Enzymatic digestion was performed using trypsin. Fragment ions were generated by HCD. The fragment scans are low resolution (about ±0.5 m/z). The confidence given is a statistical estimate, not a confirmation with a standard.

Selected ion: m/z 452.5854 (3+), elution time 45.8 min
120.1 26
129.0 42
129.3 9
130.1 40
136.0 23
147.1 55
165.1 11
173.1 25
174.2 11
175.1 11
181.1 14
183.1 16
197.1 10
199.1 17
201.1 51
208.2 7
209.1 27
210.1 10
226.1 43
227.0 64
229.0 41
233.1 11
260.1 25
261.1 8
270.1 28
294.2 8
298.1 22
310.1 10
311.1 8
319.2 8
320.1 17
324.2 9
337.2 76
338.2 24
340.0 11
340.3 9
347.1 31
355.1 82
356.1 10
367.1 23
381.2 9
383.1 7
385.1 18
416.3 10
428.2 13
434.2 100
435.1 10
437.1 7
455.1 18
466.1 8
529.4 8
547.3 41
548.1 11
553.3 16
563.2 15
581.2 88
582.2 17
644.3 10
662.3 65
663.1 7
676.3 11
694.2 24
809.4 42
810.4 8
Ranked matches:
1. KPEPELDLSSIK (0.99)
Mods: none
Chemical formula: C60H102N14O21
Calculated monoisotopic mass: 1354.7344 Da
Precursor mass error: -0.0 ppm
Observed mass: 1354.734 Da
Residues the ladder does not order: K1-P2
Peak assignments: 129.0 = y1-H2O, 147.1 = y1, 208.2 = b2-H2O, 209.1 = b2-NH3, 226.1 = b2, 227.0 = b4(2+), 260.1 = y2, 337.2 = b3-H2O, 347.1 = y3, 355.1 = b3, 356.1 = b3 13C, 434.2 = y4, 547.3 = y5, 548.1 = y5 13C, 553.3 = a5, 563.2 = b5-H2O, 581.2 = b5, 582.2 = b5 13C, 662.3 = y6, 663.1 = y6 13C, 676.3 = b6-H2O, 694.2 = b6, 809.4 = b7, 810.4 = b7 13C